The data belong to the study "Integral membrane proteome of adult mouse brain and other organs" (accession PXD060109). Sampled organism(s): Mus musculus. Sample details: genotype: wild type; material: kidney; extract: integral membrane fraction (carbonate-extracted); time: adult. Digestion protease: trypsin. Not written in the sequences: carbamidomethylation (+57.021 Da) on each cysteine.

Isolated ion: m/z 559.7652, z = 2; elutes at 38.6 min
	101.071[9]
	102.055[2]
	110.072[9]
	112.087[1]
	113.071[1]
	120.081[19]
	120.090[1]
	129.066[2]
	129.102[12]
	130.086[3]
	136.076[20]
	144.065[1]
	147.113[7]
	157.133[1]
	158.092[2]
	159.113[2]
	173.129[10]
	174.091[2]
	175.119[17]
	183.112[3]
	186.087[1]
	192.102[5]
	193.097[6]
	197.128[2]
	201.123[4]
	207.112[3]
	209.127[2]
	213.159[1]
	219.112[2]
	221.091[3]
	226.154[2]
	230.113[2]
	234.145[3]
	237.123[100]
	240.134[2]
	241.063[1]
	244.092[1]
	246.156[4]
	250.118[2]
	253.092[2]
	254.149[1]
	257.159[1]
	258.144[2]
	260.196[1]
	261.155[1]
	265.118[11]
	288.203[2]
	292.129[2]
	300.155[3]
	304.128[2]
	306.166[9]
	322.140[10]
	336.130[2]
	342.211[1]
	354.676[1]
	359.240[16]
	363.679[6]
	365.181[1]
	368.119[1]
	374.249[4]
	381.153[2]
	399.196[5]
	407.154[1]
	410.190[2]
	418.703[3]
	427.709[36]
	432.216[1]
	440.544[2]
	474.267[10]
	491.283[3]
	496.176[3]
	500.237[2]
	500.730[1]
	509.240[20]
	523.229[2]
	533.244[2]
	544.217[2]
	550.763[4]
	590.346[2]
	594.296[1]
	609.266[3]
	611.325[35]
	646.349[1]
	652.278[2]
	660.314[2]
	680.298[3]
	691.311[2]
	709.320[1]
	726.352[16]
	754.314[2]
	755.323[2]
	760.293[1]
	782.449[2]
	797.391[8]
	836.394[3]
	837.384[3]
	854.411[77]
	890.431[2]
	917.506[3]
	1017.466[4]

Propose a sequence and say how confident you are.
TYGADHDLAR
Est. probability: 99%

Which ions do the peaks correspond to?
237.123,a2
854.411,y8
427.709,y8++
611.325,y5
509.240,y9++
136.076,Imm-Y
175.119,y1
726.352,y6
359.240,y3
265.118,b2
474.267,y4
322.140,b3
306.166,y5++
101.071,int GA-CO
110.072,Imm-H
797.391,y7
363.679,y6++
193.097,int YG-CO
399.196,y7++
550.763,prec-H2O++
246.156,y2
1017.466,y9
221.091,int YG
837.384,y8-NH3
836.394,y8-H2O
300.155,int DLA
418.703,y8-H2O++
129.066,int GA
304.128,b3-H2O
500.237,y9-H2O++
253.092,int DH
158.092,y1-NH3
381.153,int GADH
292.129,int YGA
760.293,b7
407.154,int YGAD
500.730,y9-NH3++
368.119,int DHD
244.092,int GAD
709.320,y6-NH3
342.211,y3-NH3
112.087,Imm-R-NH3
594.296,y5-NH3
354.676,y6-H2O++

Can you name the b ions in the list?
b2, b3 and b7.

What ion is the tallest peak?
The peak at m/z 237.123 is a2: the first 2 residues (TY), charge 1+, minus CO.

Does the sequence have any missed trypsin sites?
The peptide contains none.

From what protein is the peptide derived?
All-trans-retinol 13,14-reductase (Retsat, Q64FW2), residues 533 to 542.